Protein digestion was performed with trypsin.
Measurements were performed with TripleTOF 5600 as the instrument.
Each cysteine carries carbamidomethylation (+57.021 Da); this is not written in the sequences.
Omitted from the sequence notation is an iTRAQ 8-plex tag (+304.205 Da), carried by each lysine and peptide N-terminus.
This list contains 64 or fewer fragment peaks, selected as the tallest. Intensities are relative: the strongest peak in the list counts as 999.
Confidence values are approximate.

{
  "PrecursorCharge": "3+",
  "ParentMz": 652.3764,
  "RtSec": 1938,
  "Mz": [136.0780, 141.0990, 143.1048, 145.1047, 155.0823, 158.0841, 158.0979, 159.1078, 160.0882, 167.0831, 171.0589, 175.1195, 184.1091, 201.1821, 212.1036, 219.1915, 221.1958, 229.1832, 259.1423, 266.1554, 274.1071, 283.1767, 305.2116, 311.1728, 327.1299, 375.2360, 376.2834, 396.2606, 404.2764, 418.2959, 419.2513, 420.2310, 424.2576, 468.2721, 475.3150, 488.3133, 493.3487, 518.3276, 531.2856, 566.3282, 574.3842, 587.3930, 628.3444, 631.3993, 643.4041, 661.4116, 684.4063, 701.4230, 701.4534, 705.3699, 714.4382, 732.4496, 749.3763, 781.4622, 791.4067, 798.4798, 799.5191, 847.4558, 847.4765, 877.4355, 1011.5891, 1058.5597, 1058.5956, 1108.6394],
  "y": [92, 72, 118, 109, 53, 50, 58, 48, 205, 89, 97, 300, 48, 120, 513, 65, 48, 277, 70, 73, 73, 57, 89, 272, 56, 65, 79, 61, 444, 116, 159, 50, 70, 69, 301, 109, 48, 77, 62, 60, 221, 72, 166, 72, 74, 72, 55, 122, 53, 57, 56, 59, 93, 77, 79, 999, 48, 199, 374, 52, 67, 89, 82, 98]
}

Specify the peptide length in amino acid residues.
16 residues.

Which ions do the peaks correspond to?
175.1195 = y1 +R, 375.2360 = y3 +VT, 488.3133 = y4 +I, 587.3930 = y5 +V, 701.4230 = y6 +N, 798.4798 = y7 +P, 1011.5891 = y9 +NV, 1108.6394 = y10 +P, 404.2764 = b1 +V, 475.3150 = b2 +A, 574.3842 = b3 +V, 661.4116 = b4 +S, 732.4496 = b5 +A, 847.4765 = b6 +D, 1058.5956 = b8 +PN, 259.1423 = y2-NH3, 684.4063 = y6-NH3, 781.4622 = y7-NH3, 643.4041 = b4-H2O, 714.4382 = b5-H2O, 376.2834 = a1, 212.1036 = PN internal, 327.1299 = DPN internal, 305.2116 = intact tag

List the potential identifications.
- VAVSADPNVPNVIVTR (high, 99%)